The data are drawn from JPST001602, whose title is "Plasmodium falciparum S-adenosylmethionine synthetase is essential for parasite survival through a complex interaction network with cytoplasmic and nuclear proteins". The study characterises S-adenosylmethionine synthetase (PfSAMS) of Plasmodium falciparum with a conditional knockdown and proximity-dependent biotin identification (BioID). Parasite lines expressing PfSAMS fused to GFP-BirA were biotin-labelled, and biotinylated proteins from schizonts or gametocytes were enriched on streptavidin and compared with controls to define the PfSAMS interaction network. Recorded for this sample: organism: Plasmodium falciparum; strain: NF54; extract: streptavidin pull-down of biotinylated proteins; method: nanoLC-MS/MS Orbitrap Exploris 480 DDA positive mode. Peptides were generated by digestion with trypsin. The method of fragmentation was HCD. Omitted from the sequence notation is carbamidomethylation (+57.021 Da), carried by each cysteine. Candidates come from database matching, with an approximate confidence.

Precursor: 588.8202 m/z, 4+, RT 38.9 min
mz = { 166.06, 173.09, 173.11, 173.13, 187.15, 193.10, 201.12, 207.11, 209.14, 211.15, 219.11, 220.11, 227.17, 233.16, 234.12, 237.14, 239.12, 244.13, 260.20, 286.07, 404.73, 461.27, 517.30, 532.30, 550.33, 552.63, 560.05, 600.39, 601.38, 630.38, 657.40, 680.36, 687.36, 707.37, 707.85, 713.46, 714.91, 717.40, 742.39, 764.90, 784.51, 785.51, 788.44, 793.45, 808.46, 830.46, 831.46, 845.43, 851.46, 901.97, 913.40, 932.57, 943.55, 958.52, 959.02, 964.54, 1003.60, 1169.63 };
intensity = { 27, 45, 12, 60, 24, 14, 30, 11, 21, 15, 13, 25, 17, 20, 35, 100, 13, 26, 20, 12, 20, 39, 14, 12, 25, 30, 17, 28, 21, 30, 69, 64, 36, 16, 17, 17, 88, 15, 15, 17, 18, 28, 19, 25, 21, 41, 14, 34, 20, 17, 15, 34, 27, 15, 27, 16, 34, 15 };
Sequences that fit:
  VHTVLISTQHAEDIKYEQLK	firm
Elemental formula: C105H170N28O33
Monoisotopic mass: 2351.2485 Da
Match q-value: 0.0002
Stretches of unproven order: V1-H2, T3-V4, S7-Q9, H10-D13, E17-Q18, L19-K20
Fragment annotation:
ion	m/z
a(2)	209.14
b(2)	237.14
y(2)	260.20
y(6)++	404.73
y(7)++	461.27
y(4)	517.30
y(5)	680.36
y(11)++	687.36
b(13)-H2O++	707.37
b(13)-NH3++	707.85
y(12)-H2O++	742.39
y(6)	808.46
y(14)++	845.43
y(15)++	901.97
y(16)++	958.52
y(16)++ M+1	959.02
b(11)-H2O	1169.63